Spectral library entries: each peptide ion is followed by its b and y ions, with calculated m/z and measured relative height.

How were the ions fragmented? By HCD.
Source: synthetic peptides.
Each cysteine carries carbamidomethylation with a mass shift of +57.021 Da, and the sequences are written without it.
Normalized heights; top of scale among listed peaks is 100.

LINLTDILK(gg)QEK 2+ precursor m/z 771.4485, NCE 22
147.1128	13	y1
227.1754	20	b2
276.1554	12	y2
341.2183	43	b3
404.2140	23	y3
454.3024	23	b4
555.3501	15	b5
646.3519	35	y4
658.3644	100	y10²⁺
670.3770	16	b6
698.3958	5	b11²⁺
714.9065	12	y11²⁺
759.4359	35	y5
783.4611	22	b7
872.5200	16	y6
896.5452	15	b8
987.5469	53	y7
1088.5946	79	y8
1138.6830	14	b9
1201.6787	19	y9
1315.7216	44	y10

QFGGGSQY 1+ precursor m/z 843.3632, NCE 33
182.0812	23	y1
276.1343	100	b2
310.1397	86	y2
333.1557	44	b3
390.1772	16	b4
447.1987	37	b5
511.2147	14	y5
534.2307	60	b6
568.2361	42	y6
662.2892	72	b7
715.3046	26	y7

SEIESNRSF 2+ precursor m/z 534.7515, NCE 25
166.0863	5	y1
217.0819	100	b2
253.1183	6	y2
330.1660	25	b3
408.6960	3	b7²⁺
409.2194	4	y3
426.7141	47	y7²⁺
452.2120	3	b8²⁺
459.2086	10	b4
491.2354	2	y8²⁺
523.2623	12	y4
546.2406	1	b5
610.2944	71	y5
739.3369	99	y6
816.3846	6	b7
852.4210	75	y7
903.4166	4	b8

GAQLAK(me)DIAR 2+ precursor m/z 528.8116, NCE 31
129.0659	36	b2
175.1190	50	y1
246.1561	11	y2
257.1244	79	b3
344.2110	13	y6²⁺
359.2401	83	y3
370.2085	13	b4
400.7531	46	y7²⁺
464.7823	84	y8²⁺
474.2671	27	y4
500.3009	36	y9²⁺
616.3777	48	y5
687.4148	100	y6
698.3832	62	b7
800.4988	79	y7
811.4672	14	b8
882.5043	16	b9

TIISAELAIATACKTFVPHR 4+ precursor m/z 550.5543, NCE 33
175.1190	36	y1
205.1190	9	y3²⁺
215.1390	62	b2
328.2231	5	b3
409.2306	100	y3
508.2990	16	y4
522.7740	13	y8²⁺
558.2925	15	y9²⁺
608.8164	38	y10²⁺
615.3348	19	b6
644.3350	86	y11²⁺
655.3674	22	y5
700.8770	43	y12²⁺
736.3956	45	y13²⁺
756.4152	40	y6
792.9376	18	y14²⁺
799.4560	5	b8
857.4589	16	y15²⁺
884.5101	21	y7
892.9774	16	y16²⁺
936.4935	32	y17²⁺
1044.5408	17	y8
1115.5779	10	y9
1216.6255	9	y10
1287.6626	13	y11

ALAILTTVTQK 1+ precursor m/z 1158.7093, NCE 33
147.1128	5	y1
185.1284	17	b2
256.1656	74	b3
275.1714	9	y2
369.2496	100	b4
376.2191	57	y3
475.2875	32	y4
482.3337	44	b5
576.3351	50	y5
583.3813	26	b6
677.3828	58	y6
684.4291	11	b7
783.4974	9	b8
790.4669	32	y7
884.5452	7	b9
903.5510	12	y8
974.5881	11	y9

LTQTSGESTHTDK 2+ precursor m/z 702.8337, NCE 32
147.1128	8	y1
215.1390	21	b2
262.1397	9	y2
343.1976	6	b3
363.1874	20	y3
444.2453	7	b4
481.2147	5	y9²⁺
500.2463	16	y4
531.7385	4	y10²⁺
595.7678	18	y11²⁺
601.2940	11	y5
646.2917	17	y12²⁺
688.3260	28	y6
817.3687	8	y7
874.3901	45	y8
961.4221	75	y9
1042.4800	4	b10
1062.4698	100	y10
1190.5284	19	y11
1291.5760	4	y12

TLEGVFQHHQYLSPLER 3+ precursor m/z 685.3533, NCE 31
175.1190	21	y1
215.1390	98	b2
257.6528	3	y4²⁺
301.1689	1	y5²⁺
304.1616	4	y2
344.1816	9	b3
401.2031	9	b4
417.2456	2	y3
500.2715	2	b5
514.2984	27	y4
525.2618	1	b9²⁺
571.8013	15	y9²⁺
589.2911	5	b10²⁺
601.3304	32	y5
640.3307	32	y10²⁺
670.8228	3	b11²⁺
704.3600	6	y11²⁺
714.4145	17	y6
777.8942	41	y12²⁺
827.4285	10	y13²⁺
855.9391	67	y14²⁺
877.4778	22	y7
912.4574	24	b8
920.4604	100	y15²⁺
977.0025	5	y16²⁺
1005.5364	20	y8
1049.5164	1	b9
1142.5953	23	y9
1279.6542	9	y10
1407.7128	2	y11